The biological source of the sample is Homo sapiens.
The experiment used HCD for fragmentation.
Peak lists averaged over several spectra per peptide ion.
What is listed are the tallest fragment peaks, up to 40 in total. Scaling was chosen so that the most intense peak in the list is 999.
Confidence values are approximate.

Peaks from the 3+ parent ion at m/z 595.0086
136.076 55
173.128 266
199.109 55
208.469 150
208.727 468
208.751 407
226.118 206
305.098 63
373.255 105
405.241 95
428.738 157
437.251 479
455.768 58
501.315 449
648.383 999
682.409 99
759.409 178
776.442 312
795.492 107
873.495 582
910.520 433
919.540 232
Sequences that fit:
1) TPLKIEIDPQFQVVR, probability 0.99
Elemental formula: C82H135N21O23; Monoisotopic mass: 1782.0040 Da; Explained intensity: 71%; Bond coverage: 8 of 14; Protein: Keratin, type II cytoskeletal 78 (KRT78, Q8N1N4); Residues: 94-108; Taxon: Homo sapiens
Matched peaks: 373.26: y3, 501.32: y4, 648.38: y5, 776.44: y6, 873.50: y7, 437.25: y7 2+, 199.11: b2, 682.41: b6, 795.49: b7, 910.52: b8, 455.77: b8 2+, 759.41: y6-NH3, 428.74: y7-NH3 2+, 226.12: int. PQ